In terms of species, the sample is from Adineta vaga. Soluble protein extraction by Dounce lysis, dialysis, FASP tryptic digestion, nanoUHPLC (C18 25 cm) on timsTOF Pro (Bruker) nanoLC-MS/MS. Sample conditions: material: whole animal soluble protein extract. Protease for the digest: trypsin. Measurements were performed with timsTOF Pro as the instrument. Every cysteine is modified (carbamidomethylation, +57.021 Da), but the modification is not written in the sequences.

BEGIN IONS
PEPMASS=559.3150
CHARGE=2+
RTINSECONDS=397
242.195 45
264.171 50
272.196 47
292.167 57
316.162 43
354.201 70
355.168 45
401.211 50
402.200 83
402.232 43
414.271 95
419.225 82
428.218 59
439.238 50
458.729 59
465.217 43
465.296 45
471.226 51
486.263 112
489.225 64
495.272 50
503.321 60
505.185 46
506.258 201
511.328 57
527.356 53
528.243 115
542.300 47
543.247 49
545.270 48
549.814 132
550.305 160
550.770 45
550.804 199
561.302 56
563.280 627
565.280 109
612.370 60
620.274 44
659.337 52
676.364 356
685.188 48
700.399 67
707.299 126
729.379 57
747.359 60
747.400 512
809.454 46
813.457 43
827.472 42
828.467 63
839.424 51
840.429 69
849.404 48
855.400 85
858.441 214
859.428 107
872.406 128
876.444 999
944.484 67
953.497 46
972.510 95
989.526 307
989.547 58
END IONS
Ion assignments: 419.225: y4; 506.258: y5 +S; 563.280: y6 +G; 676.364: y7 +L; 747.400: y8 +A; 876.444: y9 +E; 989.526: y10 +I; 495.272: y10(2+); 612.370: b6; 827.472: b8 +SQ; 486.263: b10(2+) +SG; 401.211: y4-18; 402.200: y4-17; 545.270: y6-18; 659.337: y7-17; 858.441: y9-18; 972.510: y10-17; 354.201: b3-17; 809.454: b8-18; 550.305: precursor-18(2+); 550.804: precursor-17(2+)
Shortlist: {"KIEALGSQSGK": 0.99}
Modifications: none | Mass error: +1.4 ppm | Intensity explained: 62% | Observed mass: 1116.615 Da